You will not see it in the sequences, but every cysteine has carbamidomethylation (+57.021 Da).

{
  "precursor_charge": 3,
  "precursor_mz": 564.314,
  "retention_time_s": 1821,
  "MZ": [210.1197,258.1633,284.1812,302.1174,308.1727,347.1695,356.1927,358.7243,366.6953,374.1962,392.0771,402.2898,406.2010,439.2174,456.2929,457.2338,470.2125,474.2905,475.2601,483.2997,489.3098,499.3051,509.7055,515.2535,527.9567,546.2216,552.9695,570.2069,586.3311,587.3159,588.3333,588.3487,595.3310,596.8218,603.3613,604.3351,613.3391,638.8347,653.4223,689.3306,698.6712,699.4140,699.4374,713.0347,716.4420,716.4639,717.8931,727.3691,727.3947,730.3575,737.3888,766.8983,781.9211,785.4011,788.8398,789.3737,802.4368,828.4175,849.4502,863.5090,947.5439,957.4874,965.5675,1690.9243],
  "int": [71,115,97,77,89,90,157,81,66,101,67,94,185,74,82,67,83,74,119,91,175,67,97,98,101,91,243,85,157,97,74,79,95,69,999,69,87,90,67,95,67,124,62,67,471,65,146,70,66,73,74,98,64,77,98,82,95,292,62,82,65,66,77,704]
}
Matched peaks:
| m/z | ion |
|---|---|
| 402.29 | y3 |
| 489.31 | y4 |
| 603.36 | y5 |
| 716.44 | y6 |
| 358.72 | y6^2+ |
| 863.51 | y7 |
| 604.34 | y10^2+ |
| 717.89 | y12^2+ |
| 781.92 | y13^2+ |
| 727.37 | b6 |
| 828.42 | b7 |
| 586.33 | y5-NH3 |
| 699.41 | y6-NH3 |
| 947.54 | y8-NH3 |
| 595.33 | b5-NH3 |
| 406.20 | b7-NH3^2+ |
| 957.49 | b8-H2O |
| 1690.92 | prec |
| 356.19 | int. QNL |
Top hit: KQNLQDTFLNSVRK (prob. 99%)
Modified residues: none
Chemical formula: C73H123N23O23
Monoisotopic mass: 1689.9162 Da
Bonds covered: 9 of 13
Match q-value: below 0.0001

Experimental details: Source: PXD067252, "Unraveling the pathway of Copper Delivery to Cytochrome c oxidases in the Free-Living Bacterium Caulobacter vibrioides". Sample: Caulobacter vibrioides NA1000. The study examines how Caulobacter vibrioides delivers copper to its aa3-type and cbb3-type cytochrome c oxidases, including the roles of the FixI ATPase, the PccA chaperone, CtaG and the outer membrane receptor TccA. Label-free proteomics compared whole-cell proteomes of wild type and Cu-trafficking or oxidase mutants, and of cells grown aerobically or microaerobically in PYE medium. Recorded for this sample: strain: NA1000; material: whole cells. Peptides were generated by digestion with trypsin. Spectrometer: timsTOF Pro.